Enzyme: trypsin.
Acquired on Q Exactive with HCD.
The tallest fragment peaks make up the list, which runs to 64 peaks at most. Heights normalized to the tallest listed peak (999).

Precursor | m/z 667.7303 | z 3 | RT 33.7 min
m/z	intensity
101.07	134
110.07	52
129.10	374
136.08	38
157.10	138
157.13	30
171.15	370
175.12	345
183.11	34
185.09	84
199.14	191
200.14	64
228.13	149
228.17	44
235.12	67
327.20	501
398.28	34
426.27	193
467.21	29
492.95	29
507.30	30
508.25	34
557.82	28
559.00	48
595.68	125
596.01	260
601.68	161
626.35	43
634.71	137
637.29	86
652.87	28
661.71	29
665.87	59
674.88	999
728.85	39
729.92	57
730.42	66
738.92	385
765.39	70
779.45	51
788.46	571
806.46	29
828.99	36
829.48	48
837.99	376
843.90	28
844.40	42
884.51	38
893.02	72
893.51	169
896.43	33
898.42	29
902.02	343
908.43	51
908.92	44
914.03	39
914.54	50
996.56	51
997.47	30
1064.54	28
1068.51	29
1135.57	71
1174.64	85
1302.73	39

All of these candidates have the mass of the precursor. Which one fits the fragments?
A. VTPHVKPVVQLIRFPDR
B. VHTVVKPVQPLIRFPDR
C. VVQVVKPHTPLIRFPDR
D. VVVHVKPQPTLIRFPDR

Best fit: C

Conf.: confident
Interpreted peaks:
175.12	y1
507.30	y8++
557.82	y9++
626.35	y10++
674.88	y11++
738.92	y12++
788.46	y13++
837.99	y14++
559.00	y14+++
902.02	y15++
601.68	y15+++
634.71	y16+++
199.14	b2
327.20	b3
426.27	b4
914.03	b16++
996.56	y8-NH3
665.87	y11-H2O++
729.92	y12-H2O++
730.42	y12-NH3++
779.45	y13-H2O++
828.99	y14-H2O++
829.48	y14-NH3++
893.02	y15-H2O++
893.51	y15-NH3++
171.15	a2
398.28	a4
200.14	int(VQ-CO)
228.13	int(VQ)
228.17	int(VK)
235.12	int(PH)
101.07	imm Q
110.07	imm H
914.54	b16++ 13C